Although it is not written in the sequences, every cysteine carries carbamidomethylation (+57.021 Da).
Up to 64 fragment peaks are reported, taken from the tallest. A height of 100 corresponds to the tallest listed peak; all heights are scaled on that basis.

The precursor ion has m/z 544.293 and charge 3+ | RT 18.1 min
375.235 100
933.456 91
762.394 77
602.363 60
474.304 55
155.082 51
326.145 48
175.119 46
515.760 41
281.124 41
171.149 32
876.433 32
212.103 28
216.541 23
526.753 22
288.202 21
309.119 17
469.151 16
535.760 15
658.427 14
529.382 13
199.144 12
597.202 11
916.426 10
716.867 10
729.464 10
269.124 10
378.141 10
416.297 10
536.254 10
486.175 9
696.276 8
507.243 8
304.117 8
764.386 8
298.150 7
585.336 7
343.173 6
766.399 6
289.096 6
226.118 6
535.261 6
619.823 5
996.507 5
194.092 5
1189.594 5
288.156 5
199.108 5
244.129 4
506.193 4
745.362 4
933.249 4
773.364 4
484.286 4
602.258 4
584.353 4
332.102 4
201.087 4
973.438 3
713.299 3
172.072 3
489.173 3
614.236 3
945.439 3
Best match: VVDKDSEEAEIIRK (90%)
Theoretical neutral mass: 1629.8574 Da | Cleavages seen: 8 of 13 | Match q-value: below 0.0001 | Neutral mass: 1629.857 Da
Annotated peaks:
ion	m/z
y3	416.297
y4	529.382
y5	658.427
y6	729.464
y10	1189.594
y12 2+	716.867
y13 2+	766.399
b2	199.144
b7	773.364
b9	973.438
a2	171.149

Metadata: Organism of origin: Bos taurus. Experimental condition: material: anterior pituitary; treatment: high plane of nutrition; time: 21 weeks of age. enzyme=trypsin. MS2 spectra: HCD, acquired on Q Exactive HF.